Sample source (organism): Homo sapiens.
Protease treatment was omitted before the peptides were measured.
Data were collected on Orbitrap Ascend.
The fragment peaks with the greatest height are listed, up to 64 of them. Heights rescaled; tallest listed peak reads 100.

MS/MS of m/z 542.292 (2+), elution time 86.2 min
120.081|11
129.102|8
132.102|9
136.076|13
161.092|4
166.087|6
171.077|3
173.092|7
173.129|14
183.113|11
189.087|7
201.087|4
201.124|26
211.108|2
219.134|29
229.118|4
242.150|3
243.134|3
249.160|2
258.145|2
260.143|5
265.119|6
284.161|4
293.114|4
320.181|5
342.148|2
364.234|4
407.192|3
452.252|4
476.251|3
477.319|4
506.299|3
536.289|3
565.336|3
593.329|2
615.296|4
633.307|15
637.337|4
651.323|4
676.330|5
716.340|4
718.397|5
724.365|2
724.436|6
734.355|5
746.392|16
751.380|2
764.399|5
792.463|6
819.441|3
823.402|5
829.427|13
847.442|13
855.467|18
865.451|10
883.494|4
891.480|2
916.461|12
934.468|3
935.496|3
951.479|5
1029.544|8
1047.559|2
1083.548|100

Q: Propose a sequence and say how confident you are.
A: EVMKYITSL
Posterior probability: 99%

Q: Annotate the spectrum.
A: 132.102: y1 | 136.076: imm Y | 201.124: a2 | 211.108: b2-H2O | 219.134: y2 | 229.118: b2 | 320.181: y3 | 342.148: b3-H2O | 506.299: int KYIT | 536.289: int MKYI | 633.307: b5-H2O | 651.323: b5 | 746.392: b6-H2O | 764.399: b6 | 847.442: b7-H2O | 855.467: y7 | 865.451: b7 | 934.468: b8-H2O

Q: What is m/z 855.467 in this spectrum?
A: The peak at m/z 855.467 is assigned to y7, which represents the last 7 residues (MKYITSL), charge 1+.

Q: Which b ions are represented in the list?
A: b2, b5, b6 and b7.